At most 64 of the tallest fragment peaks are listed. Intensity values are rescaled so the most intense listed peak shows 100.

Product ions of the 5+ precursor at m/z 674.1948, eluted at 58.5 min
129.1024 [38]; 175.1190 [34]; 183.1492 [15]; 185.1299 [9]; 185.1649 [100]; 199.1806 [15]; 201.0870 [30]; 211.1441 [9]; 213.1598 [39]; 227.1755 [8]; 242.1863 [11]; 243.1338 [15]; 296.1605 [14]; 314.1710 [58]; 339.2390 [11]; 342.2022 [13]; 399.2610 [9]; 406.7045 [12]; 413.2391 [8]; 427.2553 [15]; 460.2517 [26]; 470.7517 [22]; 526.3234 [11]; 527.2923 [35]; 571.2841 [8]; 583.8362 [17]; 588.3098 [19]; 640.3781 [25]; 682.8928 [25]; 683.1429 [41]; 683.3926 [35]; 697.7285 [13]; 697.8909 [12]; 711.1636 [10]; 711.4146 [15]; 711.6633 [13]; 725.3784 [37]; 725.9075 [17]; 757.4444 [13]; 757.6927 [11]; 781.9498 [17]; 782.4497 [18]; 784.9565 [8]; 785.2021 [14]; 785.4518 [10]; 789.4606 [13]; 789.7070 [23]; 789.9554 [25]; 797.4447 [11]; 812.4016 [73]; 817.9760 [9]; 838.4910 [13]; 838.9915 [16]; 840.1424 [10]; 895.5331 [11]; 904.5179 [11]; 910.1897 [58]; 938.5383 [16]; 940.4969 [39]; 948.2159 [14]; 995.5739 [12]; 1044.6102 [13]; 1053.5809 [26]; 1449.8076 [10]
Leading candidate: VLEALLPLKGLEERVAAAVDLIIKSHQGLDR
Confidence: 99%
Calculated mass: 3365.9399 Da
Mass error: -0.7 ppm
Intensity explained: 61%
Cleavages seen: 17 of 30
From protein: Fatty acid synthase (FASN, P49327)
Protein positions: 2383-2413
Observed mass: 3365.938 Da
Order taken from the database: V1-L2, P7-L8, G10-E12, E13-V19, S25-H26, G28-D30
Peak annotations: [(175.1190, "y1"), (183.1492, "internal LP-CO"), (185.1299, "internal AL"), (185.1649, "a2"), (199.1806, "internal LL-CO"), (201.0870, "internal EA"), (211.1441, "internal LP"), (213.1598, "b2"), (227.1755, "internal LL"), (242.1863, "internal LK"), (243.1338, "internal LE"), (314.1710, "y8(3+)"), (339.2390, "internal PLK"), (342.2022, "b3"), (406.7045, "y7(2+)"), (413.2391, "b4"), (427.2553, "y11(3+)"), (460.2517, "y4"), (470.7517, "y8(2+)"), (526.3234, "b5"), (527.2923, "y9(2+)"), (571.2841, "y5-NH3"), (583.8362, "y10(2+)"), (588.3098, "y5"), (640.3781, "y11(2+)"), (697.7285, "y19(3+)"), (697.8909, "y12(2+)"), (797.4447, "y22(3+)"), (812.4016, "y7"), (840.1424, "y23(3+)"), (910.1897, "y25(3+)"), (940.4969, "y8"), (1044.6102, "b20(2+)"), (1053.5809, "y9")]

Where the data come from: Organism(s): Homo sapiens. Enzyme: trypsin. Ion dissociation was performed by HCD.